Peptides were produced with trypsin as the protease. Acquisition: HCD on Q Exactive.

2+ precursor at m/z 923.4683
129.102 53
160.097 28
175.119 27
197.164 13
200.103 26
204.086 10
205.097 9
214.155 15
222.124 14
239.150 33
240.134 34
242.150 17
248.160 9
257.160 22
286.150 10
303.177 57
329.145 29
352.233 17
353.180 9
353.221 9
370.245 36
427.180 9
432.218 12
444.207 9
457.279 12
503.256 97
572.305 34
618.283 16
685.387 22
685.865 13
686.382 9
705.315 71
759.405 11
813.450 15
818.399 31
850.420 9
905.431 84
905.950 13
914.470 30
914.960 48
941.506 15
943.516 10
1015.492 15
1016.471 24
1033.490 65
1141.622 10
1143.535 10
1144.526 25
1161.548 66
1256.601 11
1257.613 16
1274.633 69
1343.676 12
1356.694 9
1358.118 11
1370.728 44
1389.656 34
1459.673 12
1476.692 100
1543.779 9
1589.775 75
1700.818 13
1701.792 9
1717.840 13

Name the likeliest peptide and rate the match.
KQISN[Deamidated]LQQSISDAEQR
Reliability: 0.99
Could also be: none found

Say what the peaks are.
175.119 y1, 214.155 internal-QI-CO, 239.150 b2-H2O, 240.134 b2-NH3, 242.150 internal-QI, 257.160 b2, 286.150 y2-NH3, 303.177 y2, 329.145 internal-AEQ, 352.233 b3-H2O, 353.221 b3-NH3, 370.245 b3, 432.218 y3, 444.207 internal-QISN[Deamidated], 457.279 b4, 503.256 y4, 572.305 b5, 618.283 y5, 685.387 b6, 705.315 y6, 813.450 b7, 818.399 y7, 850.420 y15-H2O^2, 905.431 y8, 914.470 prec-H2O^2, 914.960 prec-NH3^2, 941.506 b8, 1016.471 y9-NH3, 1033.490 y9, 1141.622 b10, 1143.535 y10-H2O, 1144.526 y10-NH3, 1161.548 y10, 1257.613 y11-NH3, 1274.633 y11, 1343.676 b12, 1389.656 y12, 1459.673 y13-NH3, 1476.692 y13, 1589.775 y14, 1700.818 y15-NH3, 1717.840 y15

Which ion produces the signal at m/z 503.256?
The m/z 503.256 peak is y4, meaning the last 4 residues (AEQR), charge 1+.

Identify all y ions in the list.
y1, y2, y3, y4, y5, y6, y7, y8, y9, y10, y11, y12, y13, y14 and y15.

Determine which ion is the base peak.
The annotation at m/z 1476.692 is y13, which stands for the last 13 residues (SNLQQSISDAEQR), charge 1+.